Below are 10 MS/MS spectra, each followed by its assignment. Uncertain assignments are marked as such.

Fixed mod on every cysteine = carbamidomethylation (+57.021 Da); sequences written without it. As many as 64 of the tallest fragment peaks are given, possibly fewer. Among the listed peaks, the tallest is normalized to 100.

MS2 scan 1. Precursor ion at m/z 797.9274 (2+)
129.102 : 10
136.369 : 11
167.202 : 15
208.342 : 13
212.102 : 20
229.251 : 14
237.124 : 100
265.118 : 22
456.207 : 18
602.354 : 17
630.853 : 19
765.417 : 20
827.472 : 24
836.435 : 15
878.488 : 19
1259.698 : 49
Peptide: TYAPNGLIYLVGEGK (probable, 90%)
Modifications: none
Backbone bonds with an ion: 5 of 14
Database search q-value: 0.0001
Observed mass: 1593.840 Da
Ion assignments: 129.102 -> y1-H2O; 212.102 -> internal PN; 237.124 -> a2; 265.118 -> b2; 602.354 -> y6; 765.417 -> y7; 878.488 -> y8; 1259.698 -> y12

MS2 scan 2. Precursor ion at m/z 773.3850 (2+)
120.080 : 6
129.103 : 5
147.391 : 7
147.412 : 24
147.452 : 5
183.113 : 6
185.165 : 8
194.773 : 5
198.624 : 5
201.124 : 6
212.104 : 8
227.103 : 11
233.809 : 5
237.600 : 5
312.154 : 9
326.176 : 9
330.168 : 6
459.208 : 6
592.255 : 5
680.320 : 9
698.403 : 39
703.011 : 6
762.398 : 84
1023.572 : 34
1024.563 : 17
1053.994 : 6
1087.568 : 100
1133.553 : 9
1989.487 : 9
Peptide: LSEEPEVPVLM(+15.99)MR (uncertain, 50%) / LSEEPEVPVLMM(+15.99)R (uncertain, 40%)
Observed mass: 1544.755 Da
Ion assignments for the leading candidate: 183.113 -> b2-H2O; 201.124 -> b2; 227.103 -> internal EP; 312.154 -> b3-H2O; 330.168 -> b3; 459.208 -> b4; 698.403 -> y6-CH4SO; 762.398 -> y6; 1023.572 -> y9-CH4SO; 1087.568 -> y9

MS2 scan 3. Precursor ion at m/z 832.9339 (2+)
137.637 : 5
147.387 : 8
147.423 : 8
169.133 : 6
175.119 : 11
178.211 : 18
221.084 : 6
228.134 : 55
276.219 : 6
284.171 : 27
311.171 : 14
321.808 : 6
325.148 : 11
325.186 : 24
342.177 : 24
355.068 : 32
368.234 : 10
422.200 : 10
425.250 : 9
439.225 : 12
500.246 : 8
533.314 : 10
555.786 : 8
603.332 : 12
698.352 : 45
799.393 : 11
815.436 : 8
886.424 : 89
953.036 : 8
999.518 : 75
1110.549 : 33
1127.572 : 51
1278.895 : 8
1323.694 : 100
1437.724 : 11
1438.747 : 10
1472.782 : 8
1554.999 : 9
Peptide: VQNPVQISTPTSEHK (secure, 99%)
Modifications: none
Backbone bonds with an ion: 10 of 14
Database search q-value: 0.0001
Observed mass: 1663.853 Da
Ion assignments: 228.134 -> b2; 284.171 -> y2; 311.171 -> internal NPV; 325.148 -> b3-NH3; 325.186 -> internal PVQ; 342.177 -> b3; 422.200 -> b4-NH3; 439.225 -> b4; 500.246 -> y4; 555.786 -> y10-NH3++; 698.352 -> y6; 799.393 -> y7; 886.424 -> y8; 999.518 -> y9; 1110.549 -> y10-NH3; 1127.572 -> y10; 1323.694 -> y12; 1437.724 -> y13

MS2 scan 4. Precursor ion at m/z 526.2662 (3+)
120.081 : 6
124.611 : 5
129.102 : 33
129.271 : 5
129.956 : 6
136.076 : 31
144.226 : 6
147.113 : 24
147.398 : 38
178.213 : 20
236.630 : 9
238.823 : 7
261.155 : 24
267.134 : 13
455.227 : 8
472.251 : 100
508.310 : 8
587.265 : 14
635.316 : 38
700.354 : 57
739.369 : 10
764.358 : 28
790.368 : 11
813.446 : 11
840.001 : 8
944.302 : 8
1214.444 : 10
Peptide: VDKDELIEYPNNK (secure, 99%)
Modifications: none
Backbone bonds with an ion: 8 of 12
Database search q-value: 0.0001
Observed mass: 1575.777 Da
Ion assignments: 129.102 -> y1-H2O; 136.076 -> Y immonium; 147.113 -> y1; 236.630 -> y4++; 261.155 -> y2; 455.227 -> y4-NH3; 472.251 -> y4; 587.265 -> b5; 635.316 -> y5; 700.354 -> b6; 739.369 -> y12++; 764.358 -> y6; 813.446 -> b7

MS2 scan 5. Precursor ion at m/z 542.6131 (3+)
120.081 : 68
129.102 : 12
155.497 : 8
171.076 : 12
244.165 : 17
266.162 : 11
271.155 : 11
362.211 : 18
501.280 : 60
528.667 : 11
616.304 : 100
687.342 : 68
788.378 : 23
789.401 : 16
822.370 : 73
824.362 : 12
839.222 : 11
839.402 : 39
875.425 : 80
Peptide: HKPSTSISTADGATPR (probable, 90%)
Modifications: none
Backbone bonds with an ion: 6 of 15
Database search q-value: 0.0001
Observed mass: 1624.817 Da
Ion assignments: 266.162 -> b2; 501.280 -> y5; 616.304 -> y6; 687.342 -> y7; 788.378 -> y8; 875.425 -> y9

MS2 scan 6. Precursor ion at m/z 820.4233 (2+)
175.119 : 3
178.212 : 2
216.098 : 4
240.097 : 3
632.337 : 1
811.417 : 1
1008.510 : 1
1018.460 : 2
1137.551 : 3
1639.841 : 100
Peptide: (-17.03)-QQLLRQEEELSQR (probable, 90%)
Modifications: cyclisation to pyroglutamate on the N-terminus
Backbone bonds with an ion: 4 of 12
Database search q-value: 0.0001
Observed mass: 1638.832 Da
Ion assignments: 175.119 -> y1; 240.097 -> b2; 632.337 -> y5; 811.417 -> prec-H2O++; 1008.510 -> b8; 1137.551 -> b9; 1639.841 -> prec

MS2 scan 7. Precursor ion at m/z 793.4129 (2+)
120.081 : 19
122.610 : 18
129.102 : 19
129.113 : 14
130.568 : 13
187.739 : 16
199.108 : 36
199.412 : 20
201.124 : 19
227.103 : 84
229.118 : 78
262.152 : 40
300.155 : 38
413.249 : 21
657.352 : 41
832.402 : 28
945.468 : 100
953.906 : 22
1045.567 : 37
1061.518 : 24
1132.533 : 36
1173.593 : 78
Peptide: IDAIEVINNINDSR (probable, 90%)
Modifications: none
Backbone bonds with an ion: 6 of 13
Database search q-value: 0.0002
Observed mass: 1584.811 Da
Ion assignments: 129.113 -> R immonium; 201.124 -> a2; 229.118 -> b2; 262.152 -> y2; 300.155 -> b3; 832.402 -> y7; 945.468 -> y8; 1173.593 -> y10

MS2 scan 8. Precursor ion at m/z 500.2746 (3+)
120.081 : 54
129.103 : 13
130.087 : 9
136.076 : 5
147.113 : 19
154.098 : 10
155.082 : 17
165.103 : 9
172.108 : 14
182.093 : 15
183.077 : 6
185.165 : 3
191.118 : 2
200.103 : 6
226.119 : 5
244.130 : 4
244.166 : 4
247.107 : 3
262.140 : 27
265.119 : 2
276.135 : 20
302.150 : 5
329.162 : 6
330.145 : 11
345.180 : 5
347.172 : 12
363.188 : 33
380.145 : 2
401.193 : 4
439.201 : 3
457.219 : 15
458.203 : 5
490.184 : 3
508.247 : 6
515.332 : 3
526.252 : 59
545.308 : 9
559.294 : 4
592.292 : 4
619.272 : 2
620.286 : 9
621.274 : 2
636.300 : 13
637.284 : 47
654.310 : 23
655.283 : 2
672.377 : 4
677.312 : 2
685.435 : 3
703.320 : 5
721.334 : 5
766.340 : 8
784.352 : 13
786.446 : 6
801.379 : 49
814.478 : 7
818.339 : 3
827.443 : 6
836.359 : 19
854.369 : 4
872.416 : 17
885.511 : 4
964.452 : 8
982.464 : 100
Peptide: SKPM(+15.99)VLPGQPGFPK (probable, 90%)
Modifications: oxidation on M4
Backbone bonds with an ion: 5 of 13
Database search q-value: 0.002
Observed mass: 1497.802 Da
Ion assignments: 120.081 -> F immonium; 129.103 -> y1-H2O; 130.087 -> y1-NH3; 147.113 -> y1; 244.166 -> y2; 545.308 -> y5; 559.294 -> b5; 672.377 -> b6; 827.443 -> y8

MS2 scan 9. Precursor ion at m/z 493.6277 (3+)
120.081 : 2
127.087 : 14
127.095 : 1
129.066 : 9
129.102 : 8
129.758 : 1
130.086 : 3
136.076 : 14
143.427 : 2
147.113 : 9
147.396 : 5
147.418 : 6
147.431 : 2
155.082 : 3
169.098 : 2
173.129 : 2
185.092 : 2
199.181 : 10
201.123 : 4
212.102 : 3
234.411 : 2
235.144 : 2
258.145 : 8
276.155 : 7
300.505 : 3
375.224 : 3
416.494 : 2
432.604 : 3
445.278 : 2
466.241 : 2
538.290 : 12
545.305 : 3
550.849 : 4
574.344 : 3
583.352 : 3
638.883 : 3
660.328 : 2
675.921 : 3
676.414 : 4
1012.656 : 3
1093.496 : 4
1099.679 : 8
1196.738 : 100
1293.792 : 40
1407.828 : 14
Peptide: AGGPPSTALRPTLLK (secure, 99%)
Modifications: none
Backbone bonds with an ion: 7 of 14
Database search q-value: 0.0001
Observed mass: 1477.861 Da
Ion assignments: 127.087 -> internal GP-CO; 129.066 -> b2; 129.102 -> y1-H2O; 130.086 -> y1-NH3; 147.113 -> y1; 155.082 -> internal GP; 185.092 -> internal PS; 212.102 -> internal GGP; 638.883 -> y12-NH3++; 675.921 -> y13++; 1012.656 -> y9; 1099.679 -> y10; 1196.738 -> y11; 1293.792 -> y12; 1407.828 -> y14

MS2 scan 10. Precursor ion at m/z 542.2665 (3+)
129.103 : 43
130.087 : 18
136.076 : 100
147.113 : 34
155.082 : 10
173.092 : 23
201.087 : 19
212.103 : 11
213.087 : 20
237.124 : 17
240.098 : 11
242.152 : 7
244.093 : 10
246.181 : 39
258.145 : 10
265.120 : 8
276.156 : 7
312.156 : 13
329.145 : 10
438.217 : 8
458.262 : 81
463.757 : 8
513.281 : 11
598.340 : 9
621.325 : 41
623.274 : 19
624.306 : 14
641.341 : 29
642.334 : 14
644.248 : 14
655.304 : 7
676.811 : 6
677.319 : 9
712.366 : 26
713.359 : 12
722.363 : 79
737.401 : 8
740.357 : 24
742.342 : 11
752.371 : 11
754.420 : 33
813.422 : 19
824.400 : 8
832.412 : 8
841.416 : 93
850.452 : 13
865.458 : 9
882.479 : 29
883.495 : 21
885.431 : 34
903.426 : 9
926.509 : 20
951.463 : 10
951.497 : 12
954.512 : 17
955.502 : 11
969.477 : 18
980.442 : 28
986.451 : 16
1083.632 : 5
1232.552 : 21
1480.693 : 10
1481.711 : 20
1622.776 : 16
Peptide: LDSHTSVYTYPDVK (probable, 90%)
Modifications: none
Backbone bonds with an ion: 6 of 13
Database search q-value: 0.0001
Observed mass: 1623.778 Da
Ion assignments: 129.103 -> y1-H2O; 130.087 -> y1-NH3; 136.076 -> Y immonium; 147.113 -> y1; 246.181 -> y2; 312.156 -> internal PDV; 458.262 -> y4; 621.325 -> y5; 623.274 -> b6-H2O; 712.366 -> a7; 740.357 -> b7; 885.431 -> y7; 903.426 -> b8; 986.451 -> b9-H2O

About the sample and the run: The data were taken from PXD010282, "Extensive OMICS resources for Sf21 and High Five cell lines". Organisms in this study: Spodoptera frugiperda and Trichoplusia ni. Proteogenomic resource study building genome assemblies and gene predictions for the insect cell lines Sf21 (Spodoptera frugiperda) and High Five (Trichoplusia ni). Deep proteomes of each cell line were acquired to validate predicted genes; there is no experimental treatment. Enzyme used for proteolysis: trypsin. Fragment peaks have been charge-reduced to 1+ wherever their charge could be determined.